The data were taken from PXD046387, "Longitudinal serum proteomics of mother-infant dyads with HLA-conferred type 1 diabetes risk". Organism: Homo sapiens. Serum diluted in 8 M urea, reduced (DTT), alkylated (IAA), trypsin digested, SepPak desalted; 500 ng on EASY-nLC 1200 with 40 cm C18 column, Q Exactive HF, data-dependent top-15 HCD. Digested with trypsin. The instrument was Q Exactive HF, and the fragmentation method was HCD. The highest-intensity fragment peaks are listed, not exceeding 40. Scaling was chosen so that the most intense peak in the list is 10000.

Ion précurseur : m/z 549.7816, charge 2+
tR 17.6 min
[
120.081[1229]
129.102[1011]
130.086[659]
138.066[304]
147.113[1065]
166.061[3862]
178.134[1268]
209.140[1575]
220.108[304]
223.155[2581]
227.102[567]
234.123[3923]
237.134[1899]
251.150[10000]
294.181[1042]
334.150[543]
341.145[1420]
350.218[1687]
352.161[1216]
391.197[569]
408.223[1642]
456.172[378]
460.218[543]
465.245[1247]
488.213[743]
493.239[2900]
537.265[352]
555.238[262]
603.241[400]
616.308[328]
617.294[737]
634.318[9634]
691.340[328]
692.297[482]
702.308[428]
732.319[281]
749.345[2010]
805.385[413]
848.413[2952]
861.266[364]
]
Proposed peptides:
1. LHVDPENFK (99%)
Modifications: none
Mass error: -1.7 ppm
Backbone bonds with an ion: 8 of 8
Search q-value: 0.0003
Observed mass: 1097.549 Da
Order not shown by the fragments: none
Matched peaks: imm. F = 120.08, y1-H2O = 129.10, y1-NH3 = 130.09, y1 = 147.11, internal HV-CO = 209.14, a2 = 223.16, internal PE = 227.10, internal HV = 237.13, b2 = 251.15, y2 = 294.18, internal PEN = 341.15, b3 = 350.22, internal HVD = 352.16, y3-NH3 = 391.20, y3 = 408.22, internal DPEN = 456.17, b4 = 465.25, internal PENF = 488.21, y8²⁺ = 493.24, y4 = 537.27, y5-H2O = 616.31, y5-NH3 = 617.29, y5 = 634.32, b6 = 691.34, y6-NH3 = 732.32, y6 = 749.35, b7 = 805.39, y7 = 848.41